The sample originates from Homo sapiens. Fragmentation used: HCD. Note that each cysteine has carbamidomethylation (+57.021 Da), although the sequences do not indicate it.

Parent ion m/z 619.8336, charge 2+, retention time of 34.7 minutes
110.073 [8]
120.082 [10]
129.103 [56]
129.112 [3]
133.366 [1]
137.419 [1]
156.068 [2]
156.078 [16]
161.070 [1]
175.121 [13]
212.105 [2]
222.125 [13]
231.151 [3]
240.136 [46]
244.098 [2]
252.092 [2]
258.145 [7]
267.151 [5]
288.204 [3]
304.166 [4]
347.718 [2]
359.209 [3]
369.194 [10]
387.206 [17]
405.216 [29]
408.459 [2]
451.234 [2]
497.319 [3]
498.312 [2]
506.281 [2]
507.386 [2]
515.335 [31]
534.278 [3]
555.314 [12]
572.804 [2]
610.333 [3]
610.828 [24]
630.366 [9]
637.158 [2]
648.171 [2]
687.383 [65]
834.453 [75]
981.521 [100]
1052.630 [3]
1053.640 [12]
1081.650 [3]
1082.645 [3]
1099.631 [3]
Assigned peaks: 120.082 [F immonium]; 175.121 [y1]; 240.136 [b2-H2O]; 258.145 [b2]; 288.204 [y2]; 387.206 [b3-H2O]; 405.216 [b3]; 497.319 [y4-H2O]; 498.312 [y4-NH3]; 515.335 [y4]; 534.278 [b4-H2O]; 555.314 [y9++]; 610.828 [p-H2O++]; 630.366 [y5]; 687.383 [y6]; 834.453 [y7]; 981.521 [y8]
Suggested sequence: EKFFGDQVLR (very high, 99%)
Monoisotopic mass: 1237.6455 Da
Backbone bonds with an ion: 8 of 9
Protein match: Carboxypeptidase A4 (CPA4, Q9UI42)
Residues: 19-28
Residues whose order the peaks leave open: Q7-V8